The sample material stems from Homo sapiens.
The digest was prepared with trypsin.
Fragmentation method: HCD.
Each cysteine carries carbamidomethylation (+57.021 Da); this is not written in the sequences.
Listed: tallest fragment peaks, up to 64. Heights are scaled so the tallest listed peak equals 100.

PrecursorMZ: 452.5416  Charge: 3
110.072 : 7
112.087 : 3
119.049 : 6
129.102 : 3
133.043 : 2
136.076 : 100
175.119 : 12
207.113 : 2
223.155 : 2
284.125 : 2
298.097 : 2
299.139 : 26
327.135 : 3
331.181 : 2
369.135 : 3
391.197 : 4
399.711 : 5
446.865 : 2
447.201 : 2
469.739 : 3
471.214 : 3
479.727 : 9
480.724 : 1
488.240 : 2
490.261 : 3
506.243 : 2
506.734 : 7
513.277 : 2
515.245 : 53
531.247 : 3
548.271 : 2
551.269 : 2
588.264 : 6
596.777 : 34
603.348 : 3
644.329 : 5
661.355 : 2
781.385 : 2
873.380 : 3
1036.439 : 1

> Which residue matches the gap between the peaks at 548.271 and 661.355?
Gap: 113.084 | Match: leucine or isoleucine (L/I) | Residue mass: 113.084

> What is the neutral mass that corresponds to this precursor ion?
1354.603 Da. Working: subtract the proton mass 1.00728 from the m/z, then multiply by 3.

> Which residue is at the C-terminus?
R (arginine).

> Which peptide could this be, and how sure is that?
YYACHLCGRR [0.99]

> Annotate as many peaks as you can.
110.07 [immonium H]; 112.09 [immonium R-NH3]; 133.04 [immonium C(cam)]; 136.08 [immonium Y]; 175.12 [y1]; 298.10 [internal CH]; 299.14 [a2]; 327.14 [b2]; 331.18 [y5²⁺]; 369.14 [internal ACH]; 391.20 [y6-NH3²⁺]; 399.71 [y6²⁺]; 446.87 [parent-NH3³⁺]; 447.20 [parent-NH3³⁺ iso1]; 471.21 [y7-NH3²⁺]; 479.73 [y7²⁺]; 506.73 [y8-NH3²⁺]; 515.25 [y8²⁺]; 531.25 [y4-NH3]; 548.27 [y4]; 588.26 [y9-NH3²⁺]; 596.78 [y9²⁺]; 644.33 [y5-NH3]; 661.36 [y5]; 781.39 [y6-NH3]

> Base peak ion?
m/z 136.076 represents immonium Y, namely the immonium ion of tyrosine.